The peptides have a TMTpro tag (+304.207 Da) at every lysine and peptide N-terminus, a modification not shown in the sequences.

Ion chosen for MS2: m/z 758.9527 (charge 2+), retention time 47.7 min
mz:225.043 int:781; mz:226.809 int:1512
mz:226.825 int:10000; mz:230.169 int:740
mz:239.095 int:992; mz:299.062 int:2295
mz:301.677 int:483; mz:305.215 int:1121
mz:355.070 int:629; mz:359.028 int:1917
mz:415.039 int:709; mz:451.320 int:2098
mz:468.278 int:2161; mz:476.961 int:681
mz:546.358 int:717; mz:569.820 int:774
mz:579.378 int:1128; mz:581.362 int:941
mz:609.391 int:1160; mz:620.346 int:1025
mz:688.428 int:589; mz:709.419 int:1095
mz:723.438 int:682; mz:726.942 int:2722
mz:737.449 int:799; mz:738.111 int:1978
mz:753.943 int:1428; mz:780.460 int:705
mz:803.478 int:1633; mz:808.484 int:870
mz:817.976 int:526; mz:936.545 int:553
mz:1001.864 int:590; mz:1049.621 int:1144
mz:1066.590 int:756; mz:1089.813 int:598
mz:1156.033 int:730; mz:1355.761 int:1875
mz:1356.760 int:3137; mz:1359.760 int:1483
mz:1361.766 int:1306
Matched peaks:
451.320 y(1)+
609.391 y(3)+
737.449 y(4)+
808.484 y(5)+
936.545 y(6)+
1049.621 y(7)+
468.278 b(1)+
581.362 b(2)+
709.419 b(3)+
780.460 b(4)+
1066.590 b(7)+
305.215 intact tag
Candidate: YIQAQSAK, 99%
Elemental formula: C56[13C]14H115N13[15N]4O19
Bonds covered: 6 of 7
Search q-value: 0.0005
Source protein: Fibronectin type-III domain-containing protein (Bd3027, Q6MIW8)
Location: 656-663
Protein's organism: Bdellovibrio bacteriovorus

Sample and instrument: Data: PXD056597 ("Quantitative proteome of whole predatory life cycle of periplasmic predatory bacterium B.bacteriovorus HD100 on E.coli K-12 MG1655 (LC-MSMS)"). Sample species: Bdellovibrio bacteriovorus HD100. The sample: strain: HD100 and K-12 MG1655; material: cell pellet; genotype: wild type; medium: Ca/HEPES buffer. The enzyme used for digestion was trypsin. The mass spectrometer was Orbitrap Fusion Lumos.